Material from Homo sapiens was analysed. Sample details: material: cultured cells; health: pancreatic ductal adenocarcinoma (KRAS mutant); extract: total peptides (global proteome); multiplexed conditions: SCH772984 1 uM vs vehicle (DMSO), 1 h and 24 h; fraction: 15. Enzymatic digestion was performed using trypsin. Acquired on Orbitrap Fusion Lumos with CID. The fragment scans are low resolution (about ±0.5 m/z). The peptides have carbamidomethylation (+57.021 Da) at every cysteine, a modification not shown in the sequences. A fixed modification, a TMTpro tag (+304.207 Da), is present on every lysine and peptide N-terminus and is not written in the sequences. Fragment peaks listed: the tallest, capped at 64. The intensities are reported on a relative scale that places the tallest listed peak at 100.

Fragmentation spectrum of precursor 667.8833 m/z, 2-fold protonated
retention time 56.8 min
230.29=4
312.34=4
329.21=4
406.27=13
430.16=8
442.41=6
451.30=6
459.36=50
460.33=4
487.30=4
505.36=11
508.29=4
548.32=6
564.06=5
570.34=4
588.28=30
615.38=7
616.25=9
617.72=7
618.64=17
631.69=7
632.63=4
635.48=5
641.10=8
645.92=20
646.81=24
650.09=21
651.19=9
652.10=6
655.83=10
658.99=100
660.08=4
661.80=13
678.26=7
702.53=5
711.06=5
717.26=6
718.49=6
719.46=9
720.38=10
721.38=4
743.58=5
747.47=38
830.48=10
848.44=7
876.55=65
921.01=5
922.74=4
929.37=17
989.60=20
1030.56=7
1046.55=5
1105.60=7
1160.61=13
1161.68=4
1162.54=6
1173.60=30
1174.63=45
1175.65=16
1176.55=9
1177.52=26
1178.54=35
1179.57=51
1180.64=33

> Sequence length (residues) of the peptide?
A total of 9 residues.

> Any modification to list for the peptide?
Negative.

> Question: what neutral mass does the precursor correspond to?
1333.752 Da, found by subtracting 1.00728 from the m/z and multiplying the difference by 2.

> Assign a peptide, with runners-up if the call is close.
TVLEEIGNR
Confidence in the match: 99%

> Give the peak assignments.
y(4)^2+ at 230.29, y(3)-NH3 at 329.21, b(1) at 406.27, y(4) at 459.36, y(4) isotope at 460.33, b(2)-H2O at 487.30, b(2) at 505.36, y(5)-H2O at 570.34, y(5) at 588.28, prec-H2O^2+ at 658.99, a(4) at 719.46, b(4) at 747.47, y(7) at 830.48, b(5) at 876.55, y(8) at 929.37, b(6) at 989.60, b(7) at 1046.55, b(8) at 1160.61, b(8) isotope at 1161.68

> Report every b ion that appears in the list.
b1, b2, b4, b5, b6, b7 and b8.

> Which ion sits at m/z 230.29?
For m/z 230.29, the assignment is y(4)^2+: the last 4 residues (IGNR), charge 2+.